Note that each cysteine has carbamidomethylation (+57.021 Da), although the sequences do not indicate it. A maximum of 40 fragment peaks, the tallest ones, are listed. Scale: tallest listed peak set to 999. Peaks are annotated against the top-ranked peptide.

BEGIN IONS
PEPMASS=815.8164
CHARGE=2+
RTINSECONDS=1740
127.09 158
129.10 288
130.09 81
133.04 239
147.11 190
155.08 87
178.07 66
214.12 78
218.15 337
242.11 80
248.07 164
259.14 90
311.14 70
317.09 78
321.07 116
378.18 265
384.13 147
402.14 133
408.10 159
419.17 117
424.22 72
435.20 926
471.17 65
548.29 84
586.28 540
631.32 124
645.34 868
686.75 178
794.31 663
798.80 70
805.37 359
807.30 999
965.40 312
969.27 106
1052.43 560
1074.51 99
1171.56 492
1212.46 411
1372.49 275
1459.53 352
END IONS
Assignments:
- 147.11: y1 +K
- 218.15: y2 +A
- 378.18: y3 +C
- 435.20: y4 +G
- 548.29: y5 +L
- 645.34: y6 +P
- 805.37: y7 +C
- 965.40: y8 +C
- 1052.43: y9 +S
- 1212.46: y10 +C
- 1372.49: y11 +C
- 686.75: y11++
- 1459.53: y12 +S
- 259.14: b2 +[Carbamyl]-KS
- 419.17: b3 +C
- 129.10: y1-H2O
- 130.09: y1-NH3
- 242.11: b2-NH3
- 402.14: b3-NH3
- 969.27: b7-NH3
- 807.30: precursor-NH3++
- 248.07: internal SC
- 321.07: internal CC
- 408.10: internal SCC
- 133.04: C(cam) immonium
Candidate: [Carbamyl]-KSCCSCCPLGCAK (very high)
PTMs: carbamylation on the N-terminus; Molecular formula: C60H103N21O22S5; Explained intensity: 73%; Bonds covered: 12 of 12; Order taken from the database: none

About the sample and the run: Sampled organism(s): Homo sapiens. Sample conditions: clinical group: histologically normal; time: fetal; material: liver; extract: basic reversed-phase peptide fractionation; method: basic reversed-phase fractionation, LTQ Orbitrap Elite; fraction: 11. For digestion, trypsin was used. Fragmentation type: HCD.